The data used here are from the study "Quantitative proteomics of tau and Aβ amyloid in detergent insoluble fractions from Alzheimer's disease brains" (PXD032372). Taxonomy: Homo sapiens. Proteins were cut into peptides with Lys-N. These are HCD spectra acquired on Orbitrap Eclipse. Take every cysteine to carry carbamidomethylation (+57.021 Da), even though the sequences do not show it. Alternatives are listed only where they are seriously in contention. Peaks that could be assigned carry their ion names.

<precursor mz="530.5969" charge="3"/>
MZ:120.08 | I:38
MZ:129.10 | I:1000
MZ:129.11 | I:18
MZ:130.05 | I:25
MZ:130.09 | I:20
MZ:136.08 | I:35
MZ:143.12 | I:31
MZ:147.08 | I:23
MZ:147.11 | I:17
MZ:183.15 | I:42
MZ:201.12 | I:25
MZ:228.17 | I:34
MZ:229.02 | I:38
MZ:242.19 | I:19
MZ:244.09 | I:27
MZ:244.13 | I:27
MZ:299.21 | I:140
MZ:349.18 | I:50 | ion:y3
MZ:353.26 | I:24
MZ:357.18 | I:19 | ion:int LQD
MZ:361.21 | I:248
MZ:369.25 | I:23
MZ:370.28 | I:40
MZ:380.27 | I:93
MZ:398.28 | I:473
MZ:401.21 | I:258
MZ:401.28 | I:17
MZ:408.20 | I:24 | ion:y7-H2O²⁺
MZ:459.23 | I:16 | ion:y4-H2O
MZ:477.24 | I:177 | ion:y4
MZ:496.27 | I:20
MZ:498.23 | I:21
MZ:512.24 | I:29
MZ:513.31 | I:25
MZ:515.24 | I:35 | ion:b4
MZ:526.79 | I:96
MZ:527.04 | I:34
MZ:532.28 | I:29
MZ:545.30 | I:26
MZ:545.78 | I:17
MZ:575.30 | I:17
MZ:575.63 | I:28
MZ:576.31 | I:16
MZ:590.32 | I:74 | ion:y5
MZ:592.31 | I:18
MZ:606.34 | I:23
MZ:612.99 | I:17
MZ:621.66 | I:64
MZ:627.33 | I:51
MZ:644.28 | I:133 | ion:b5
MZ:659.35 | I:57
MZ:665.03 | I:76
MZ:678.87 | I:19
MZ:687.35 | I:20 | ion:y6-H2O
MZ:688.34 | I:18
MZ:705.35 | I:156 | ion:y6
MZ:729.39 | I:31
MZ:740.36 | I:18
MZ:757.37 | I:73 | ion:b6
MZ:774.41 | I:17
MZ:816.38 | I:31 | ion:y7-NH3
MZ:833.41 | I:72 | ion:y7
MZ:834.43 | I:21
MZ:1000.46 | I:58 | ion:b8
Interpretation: KEEQELQDIQSRS
Probability: 99%
Close rivals: n/a
Mods: none
Theoretical neutral mass: 1588.7693 Da
Intensity explained: 21%
Cleavages seen: 7 of 12
Source protein: Isoform 4 of Neuronal membrane glycoprotein M6-b (GPM6B, Q13491-4)
Residues: 308-320
Neutral mass: 1588.769 Da